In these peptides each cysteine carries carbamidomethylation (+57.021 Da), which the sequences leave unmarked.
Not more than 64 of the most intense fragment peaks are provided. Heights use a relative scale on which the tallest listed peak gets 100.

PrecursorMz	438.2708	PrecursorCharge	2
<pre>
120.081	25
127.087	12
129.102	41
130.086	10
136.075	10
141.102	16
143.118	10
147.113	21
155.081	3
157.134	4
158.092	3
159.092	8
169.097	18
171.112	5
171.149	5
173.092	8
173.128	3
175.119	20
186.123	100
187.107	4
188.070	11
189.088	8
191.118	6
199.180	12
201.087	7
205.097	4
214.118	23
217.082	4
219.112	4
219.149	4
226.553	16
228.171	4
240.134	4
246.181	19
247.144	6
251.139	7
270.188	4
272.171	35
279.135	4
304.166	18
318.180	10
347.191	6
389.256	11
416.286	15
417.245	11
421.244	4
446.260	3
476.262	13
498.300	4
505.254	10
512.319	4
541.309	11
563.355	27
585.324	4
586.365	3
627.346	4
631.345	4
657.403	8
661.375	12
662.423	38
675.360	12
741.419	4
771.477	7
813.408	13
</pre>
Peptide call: NVVFGIVK (0.99)
Modifications: none | Theoretical neutral mass: 874.5276 Da | Backbone bonds with an ion: 5 of 7 | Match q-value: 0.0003 | Protein match: Flagellar motor component (Ferpe_0035, H9U9K4) | Taxon: Fervidobacterium pennivorans | Measured neutral mass: 874.527 Da
Peak assignments:
<pre>
120.081	25 = Imm-F
127.087	12 = none
129.102	41 = y1-H2O
130.086	10 = y1-NH3
136.075	10 = none
141.102	16 = none
143.118	10 = none
147.113	21 = y1
155.081	3 = none
157.134	4 = none
158.092	3 = none
159.092	8 = none
169.097	18 = none
171.112	5 = none
171.149	5 = none
173.092	8 = none
173.128	3 = none
175.119	20 = none
186.123	100 = a2
187.107	4 = none
188.070	11 = none
189.088	8 = none
191.118	6 = none
199.180	12 = none
201.087	7 = none
205.097	4 = none
214.118	23 = b2
217.082	4 = none
219.112	4 = none
219.149	4 = none
226.553	16 = none
228.171	4 = y2-H2O
240.134	4 = none
246.181	19 = y2
247.144	6 = none
251.139	7 = none
270.188	4 = none
272.171	35 = none
279.135	4 = none
304.166	18 = internal-VFG
318.180	10 = internal-FGI
347.191	6 = none
389.256	11 = none
416.286	15 = y4
417.245	11 = none
421.244	4 = none
446.260	3 = none
476.262	13 = none
498.300	4 = none
505.254	10 = none
512.319	4 = none
541.309	11 = none
563.355	27 = y5
585.324	4 = none
586.365	3 = none
627.346	4 = none
631.345	4 = none
657.403	8 = none
661.375	12 = none
662.423	38 = y6
675.360	12 = none
741.419	4 = none
771.477	7 = none
813.408	13 = none
</pre>

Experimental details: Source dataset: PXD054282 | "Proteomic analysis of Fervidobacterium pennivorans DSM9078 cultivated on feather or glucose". The material is from Fervidobacterium pennivorans DSM 9078. Proteins were extracted by bead-beating, briefly run into SDS-PAGE as a single band, alkylated and digested with trypsin. Peptides were analysed on an Orbitrap Exploris 480 in data-dependent mode and quantified by spectral counting. Sample details: strain: DSM 9078; genome: CP003260. Enzymatic digestion was performed using trypsin. Data acquired on Orbitrap Exploris 480.